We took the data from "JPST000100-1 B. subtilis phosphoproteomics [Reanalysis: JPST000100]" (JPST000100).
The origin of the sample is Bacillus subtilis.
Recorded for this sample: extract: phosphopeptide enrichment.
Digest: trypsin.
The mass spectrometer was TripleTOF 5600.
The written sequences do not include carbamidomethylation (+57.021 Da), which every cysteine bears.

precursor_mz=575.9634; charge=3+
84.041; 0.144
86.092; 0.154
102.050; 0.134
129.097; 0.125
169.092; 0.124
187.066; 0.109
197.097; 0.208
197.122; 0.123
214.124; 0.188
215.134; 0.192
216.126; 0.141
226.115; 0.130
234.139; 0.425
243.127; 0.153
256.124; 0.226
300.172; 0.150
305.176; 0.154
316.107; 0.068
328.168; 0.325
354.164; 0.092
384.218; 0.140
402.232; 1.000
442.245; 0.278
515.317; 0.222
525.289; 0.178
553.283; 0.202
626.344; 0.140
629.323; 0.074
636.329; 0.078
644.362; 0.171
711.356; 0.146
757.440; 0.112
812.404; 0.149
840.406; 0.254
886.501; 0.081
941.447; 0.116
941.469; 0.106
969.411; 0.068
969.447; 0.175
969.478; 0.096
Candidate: GRNPQTGEEIEIPASK (prob. 99%)
PTMs: none
Formula: C72H120N22O27
Precursor error: -0.6 ppm
Bonds covered: 9 of 15
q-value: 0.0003
Observed mass: 1724.868 Da
Order not shown by the fragments: G1-N3, P4-Q5, T6-G7, A14-K16
Ions assigned:
84.041; 0.144 [n/a]
86.092; 0.154 [n/a]
102.050; 0.134 [n/a]
129.097; 0.125 [n/a]
169.092; 0.124 [n/a]
187.066; 0.109 [n/a]
197.097; 0.208 [n/a]
197.122; 0.123 [n/a]
214.124; 0.188 [n/a]
215.134; 0.192 [n/a]
216.126; 0.141 [n/a]
226.115; 0.130 [n/a]
234.139; 0.425 [n/a]
243.127; 0.153 [n/a]
256.124; 0.226 [n/a]
300.172; 0.150 [a3]
305.176; 0.154 [y3]
316.107; 0.068 [n/a]
328.168; 0.325 [b3]
354.164; 0.092 [n/a]
384.218; 0.140 [y4-H2O]
402.232; 1.000 [y4]
442.245; 0.278 [n/a]
515.317; 0.222 [y5]
525.289; 0.178 [a5]
553.283; 0.202 [b5]
626.344; 0.140 [y6-H2O]
629.323; 0.074 [n/a]
636.329; 0.078 [b6-H2O]
644.362; 0.171 [y6]
711.356; 0.146 [b7]
757.440; 0.112 [y7]
812.404; 0.149 [a8]
840.406; 0.254 [b8]
886.501; 0.081 [y8]
941.447; 0.116 [a9]
941.469; 0.106 [n/a]
969.411; 0.068 [n/a]
969.447; 0.175 [b9]
969.478; 0.096 [n/a]